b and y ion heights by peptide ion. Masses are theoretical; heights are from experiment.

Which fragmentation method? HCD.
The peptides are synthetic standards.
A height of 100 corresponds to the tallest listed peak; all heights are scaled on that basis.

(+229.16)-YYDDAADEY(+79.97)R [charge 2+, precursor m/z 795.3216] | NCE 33
[
175.119/37 (y1)
393.234/48 (b1)
418.149/70 (y2)
547.191/73 (y3)
556.297/14 (b2)
662.218/9 (y4)
671.324/53 (b3)
733.255/9 (y5)
786.351/100 (b4)
804.292/68 (y6)
857.388/17 (b5)
919.319/31 (y7)
928.425/15 (b6)
1034.346/8 (y8)
1043.452/41 (b7)
1172.495/19 (b8)
1197.410/14 (y9)
1415.524/8 (b9)
]

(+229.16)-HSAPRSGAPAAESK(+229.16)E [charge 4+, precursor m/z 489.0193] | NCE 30
[
148.060/8 (y1)
296.679/2 (y3²⁺)
331.852/1 (b8³⁺)
361.200/1 (y4²⁺)
364.203/2 (b9³⁺)
367.229/1 (b1)
387.882/4 (b10³⁺)
396.719/1 (y5²⁺)
483.586/1 (b13³⁺)
497.275/51 (b8²⁺)
505.318/17 (y2)
545.801/3 (b9²⁺)
581.320/100 (b10²⁺)
592.350/38 (y3)
602.672/19 (b14³⁺)
616.839/70 (b11²⁺)
681.360/17 (b12²⁺)
714.886/2 (y12²⁺)
721.393/11 (y4)
792.430/3 (y5)
]

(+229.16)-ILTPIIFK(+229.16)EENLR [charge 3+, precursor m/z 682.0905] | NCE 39
[
175.119/73 (y1)
288.203/12 (y2)
343.254/94 (b1)
402.246/35 (y3)
456.338/67 (b2)
509.298/7 (y6²⁺)
531.289/29 (y4)
557.386/100 (b3)
582.832/15 (y7²⁺)
639.374/16 (y8²⁺)
654.439/2 (b4)
660.331/14 (y5)
692.970/17 (b8²⁺)
695.916/5 (y9²⁺)
744.443/99 (y10²⁺)
757.492/20 (b9²⁺)
767.523/40 (b5)
794.967/40 (y11²⁺)
822.013/21 (b10²⁺)
851.509/51 (y12²⁺)
879.034/22 (b11²⁺)
880.607/11 (b6)
935.576/18 (b12²⁺)
1017.589/9 (y6)
1027.675/2 (b7)
1164.657/18 (y7)
1277.741/10 (y8)
1390.826/3 (y9)
1487.878/17 (y10)
]

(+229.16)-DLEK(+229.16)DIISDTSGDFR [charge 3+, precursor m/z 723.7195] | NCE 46
[
175.119/30 (y1)
322.187/100 (y2)
345.197/28 (b1)
458.281/7 (b2)
472.794/2 (b4²⁺)
530.308/36 (b5²⁺)
581.268/1 (y5)
586.850/5 (b6²⁺)
587.324/9 (b3)
643.392/2 (b7²⁺)
682.315/9 (y6)
744.422/3 (b9²⁺)
884.374/2 (y8)
1059.609/1 (b5)
1110.543/2 (y10)
]

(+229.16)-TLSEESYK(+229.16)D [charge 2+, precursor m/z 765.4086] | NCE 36
[
331.218/97 (b1)
444.302/47 (b2)
491.303/51 (y2)
531.334/66 (b3)
660.377/39 (b4)
698.890/95 (b8²⁺)
741.398/100 (y4)
789.419/68 (b5)
870.441/70 (y5)
876.451/54 (b6)
999.483/36 (y6)
1039.515/38 (b7)
1086.515/76 (y7)
1199.599/67 (y8)
]